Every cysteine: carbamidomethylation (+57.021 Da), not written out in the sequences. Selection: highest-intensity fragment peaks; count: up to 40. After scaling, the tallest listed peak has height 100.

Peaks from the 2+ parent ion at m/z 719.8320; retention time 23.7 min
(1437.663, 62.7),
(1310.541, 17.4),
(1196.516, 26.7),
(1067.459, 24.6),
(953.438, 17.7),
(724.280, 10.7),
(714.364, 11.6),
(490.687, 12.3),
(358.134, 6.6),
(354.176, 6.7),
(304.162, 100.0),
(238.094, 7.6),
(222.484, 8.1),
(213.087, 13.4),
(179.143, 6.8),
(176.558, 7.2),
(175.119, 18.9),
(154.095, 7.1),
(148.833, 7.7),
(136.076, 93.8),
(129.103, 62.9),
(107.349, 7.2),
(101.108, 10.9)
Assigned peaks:
101.108  a1
175.119  y1
304.162  y2
354.176  b3-H2O
358.134  internal NEN
953.438  y9
1067.459  y10
1196.516  y11
1310.541  y12
Putative peptide: KNENSFSGVGDER, 0.99
Formula: C58H91N19O24; Monoisotopic mass: 1437.6484 Da; Precursor error: +0.7 ppm; Share of listed intensity explained: 42%; Bonds covered: 6 of 12; Precursor neutral mass: 1437.649 Da; Order not fixed by the main ion series: S5-D11

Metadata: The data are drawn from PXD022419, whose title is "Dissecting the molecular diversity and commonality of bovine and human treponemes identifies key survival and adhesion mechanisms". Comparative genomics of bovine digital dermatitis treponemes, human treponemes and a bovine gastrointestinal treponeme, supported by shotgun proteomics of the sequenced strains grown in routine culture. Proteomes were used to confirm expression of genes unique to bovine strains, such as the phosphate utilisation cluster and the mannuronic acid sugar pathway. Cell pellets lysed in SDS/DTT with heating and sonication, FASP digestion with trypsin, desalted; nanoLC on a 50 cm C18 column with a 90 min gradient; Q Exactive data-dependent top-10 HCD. Experimental condition: organism: Treponema pedis; material: cell pellet. The enzyme used for digestion was trypsin. Instrument: Q Exactive.